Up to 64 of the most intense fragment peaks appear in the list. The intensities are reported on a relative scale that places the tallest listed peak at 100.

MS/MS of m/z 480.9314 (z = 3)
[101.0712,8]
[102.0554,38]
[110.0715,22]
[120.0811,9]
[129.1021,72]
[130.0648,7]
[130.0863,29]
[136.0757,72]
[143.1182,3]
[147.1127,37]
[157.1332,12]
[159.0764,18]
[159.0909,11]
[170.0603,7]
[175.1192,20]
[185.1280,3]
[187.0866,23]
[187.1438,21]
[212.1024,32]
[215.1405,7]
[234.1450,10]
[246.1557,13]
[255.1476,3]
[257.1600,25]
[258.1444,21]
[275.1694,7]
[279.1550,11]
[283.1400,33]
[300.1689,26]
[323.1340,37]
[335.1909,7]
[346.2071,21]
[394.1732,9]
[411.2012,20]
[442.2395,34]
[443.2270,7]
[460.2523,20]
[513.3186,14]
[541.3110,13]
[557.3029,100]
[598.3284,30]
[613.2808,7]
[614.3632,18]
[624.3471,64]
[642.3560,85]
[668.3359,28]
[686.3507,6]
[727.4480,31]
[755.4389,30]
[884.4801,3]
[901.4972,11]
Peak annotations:
y1 +K 147.1127
y2 +Q 275.1694
y3 +A 346.2071
y4 +N 460.2523
y5 +P 557.3029
y5 2+ 279.1550
y6 +E 686.3507
b4 442.2395
b5 +V 541.3110
b6 +T 642.3560
b7 +I 755.4389
b8 +E 884.4801
y1-H2O 129.1021
y1-NH3 130.0863
y2-H2O 257.1600
y2-NH3 258.1444
y4-NH3 443.2270
y6-H2O 668.3359
b6-H2O 624.3471
a2 143.1182
a6 614.3632
a7 727.4480
int TI-CO 187.1438
int PN 212.1024
int TI 215.1405
int PNA 283.1400
Imm-Q 101.0712
Imm-E 102.0554
Rank 1: GIRDVTIEPNAQK
Estimated probability: 99%
Mods: none
Molecular formula: C61H105N19O21
Calculated monoisotopic mass: 1439.7732 Da
Error: -0.6 ppm
From protein: Heavy metal-associated isoprenylated plant protein 25 (HIPP25, O49613)
Location: 51-63
Species: Arabidopsis thaliana

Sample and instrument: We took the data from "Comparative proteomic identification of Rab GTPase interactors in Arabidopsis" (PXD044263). Species sampled: Arabidopsis thaliana. Recorded for this sample: strain: Col-0; material: roots; treatment: naphthyl acetic acid; dose: 5 µM; time: 3 days after treatment (17 days growth); medium: 0.3x Murashige and Skoog, 1% sucrose, liquid; extract: anti-GFP co-immunoprecipitation of crosslinked microsomes. Proteins were subjected to digestion with trypsin. Acquired on Q Exactive.